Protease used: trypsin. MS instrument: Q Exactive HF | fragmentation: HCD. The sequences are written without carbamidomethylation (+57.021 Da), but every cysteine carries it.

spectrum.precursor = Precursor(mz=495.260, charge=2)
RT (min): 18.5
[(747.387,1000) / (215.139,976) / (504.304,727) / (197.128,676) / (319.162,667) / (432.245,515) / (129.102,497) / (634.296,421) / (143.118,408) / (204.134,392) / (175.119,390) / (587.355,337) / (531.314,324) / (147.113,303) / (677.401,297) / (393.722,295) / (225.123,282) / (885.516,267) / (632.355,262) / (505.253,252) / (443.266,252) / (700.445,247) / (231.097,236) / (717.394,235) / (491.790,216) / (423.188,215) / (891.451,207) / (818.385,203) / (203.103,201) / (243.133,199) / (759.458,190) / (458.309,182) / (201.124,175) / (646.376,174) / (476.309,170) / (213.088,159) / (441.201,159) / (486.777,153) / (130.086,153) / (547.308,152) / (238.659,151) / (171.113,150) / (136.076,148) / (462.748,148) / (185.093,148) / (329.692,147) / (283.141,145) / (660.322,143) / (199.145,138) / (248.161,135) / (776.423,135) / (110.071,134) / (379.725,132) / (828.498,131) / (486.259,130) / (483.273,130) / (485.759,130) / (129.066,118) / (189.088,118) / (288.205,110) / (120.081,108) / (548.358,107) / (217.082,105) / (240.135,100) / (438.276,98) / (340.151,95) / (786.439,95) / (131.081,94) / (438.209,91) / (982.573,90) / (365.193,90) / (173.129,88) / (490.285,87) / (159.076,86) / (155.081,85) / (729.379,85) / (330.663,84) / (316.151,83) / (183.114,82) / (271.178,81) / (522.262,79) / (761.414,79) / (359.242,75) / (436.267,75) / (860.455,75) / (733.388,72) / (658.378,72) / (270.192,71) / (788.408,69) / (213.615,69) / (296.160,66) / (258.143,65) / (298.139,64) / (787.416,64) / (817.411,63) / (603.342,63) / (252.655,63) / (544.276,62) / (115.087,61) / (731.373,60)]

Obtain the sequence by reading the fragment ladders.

Precursor neutral mass is 988.505 Da (m/z 495.260, charge state 2+).

Start at 19.018 (water plus a proton) and follow the y series from the C-terminus:
y1 147.113: +128.095 = K
y2 204.134: +57.021 = G
y3 319.162: +115.028 = D
y4 432.245: +113.083 = L/I
y5 531.314: +99.069 = V
y6 632.355: +101.041 = T
y7 747.387: +115.032 = D
Whole peptide (MH+) minus the last y ion: 242.13 = a mass that would fit E + L/I, or K + N

From these steps alone: <gap 242.13>DTVLDGK. Read L as L or I.

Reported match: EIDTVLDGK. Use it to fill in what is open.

- EI: calculated 242.127, observed 242.13
The peptide's calculated mass is 988.508 Da.

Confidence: secure
Matched peaks:
129.102,y1-H2O
130.086,y1-NH3
147.113,y1
204.134,y2
215.139,a2
225.123,b2-H2O
243.133,b2
298.139,DTV-H2O internal
316.151,DTV internal
319.162,y3
340.151,b3-H2O
365.193,y7-H2O^2+
432.245,y4
441.201,b4-H2O
486.259,precursor-H2O^2+
531.314,y5
632.355,y6
729.379,y7-H2O
747.387,y7